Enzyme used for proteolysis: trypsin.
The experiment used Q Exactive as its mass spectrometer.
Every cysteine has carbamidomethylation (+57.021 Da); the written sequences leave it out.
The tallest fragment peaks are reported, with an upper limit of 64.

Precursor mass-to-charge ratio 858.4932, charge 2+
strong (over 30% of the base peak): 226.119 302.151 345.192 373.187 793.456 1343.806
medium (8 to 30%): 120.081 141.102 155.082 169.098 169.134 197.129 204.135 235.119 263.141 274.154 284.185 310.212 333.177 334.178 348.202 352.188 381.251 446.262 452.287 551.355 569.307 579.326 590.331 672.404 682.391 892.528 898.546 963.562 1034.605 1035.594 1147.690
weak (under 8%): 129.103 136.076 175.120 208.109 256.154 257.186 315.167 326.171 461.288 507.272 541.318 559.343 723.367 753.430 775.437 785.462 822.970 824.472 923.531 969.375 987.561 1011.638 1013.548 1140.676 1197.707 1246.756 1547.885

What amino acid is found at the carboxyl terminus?
K = lysine.

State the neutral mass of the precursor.
M = (m/z − 1.00728) × 2 = 1714.972 Da.

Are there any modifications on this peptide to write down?
No, none to report.

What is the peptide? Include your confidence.
APGFPVLAAVPHIIEGK (99%)

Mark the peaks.
y2 204.135; y3 333.177; y4 446.262; y5 559.343; y7 793.456; y8 892.528; y9 963.562; y10 1034.605; y11 1147.690; y12 1246.756; y13 1343.806; y13 2+ 672.404; y15 1547.885; y16 2+ 822.970; b2 169.098; b3 226.119; b4 373.187; b6 569.307; b7 682.391; b8 753.430; b9 824.472; b10 923.531; b12 2+ 579.326; y1-H2O 129.103; y3-H2O 315.167; y7-H2O 775.437; b3-H2O 208.109; a2 141.102; a4 345.192; int. PG 155.082; int. PV-CO 169.134; int. PV 197.129; int. PH 235.119; int. PGF 302.151; int. PVL 310.212; int. PHI 348.202; int. PVLA 381.251; int. PVLAA 452.287; int. PHII 461.288; int. PVLAAV 551.355; int. PHIIE 590.331; imm. F 120.081

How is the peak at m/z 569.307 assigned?
m/z 569.307 is due to b6, that is, the first 6 residues (APGFPV), charge 1+.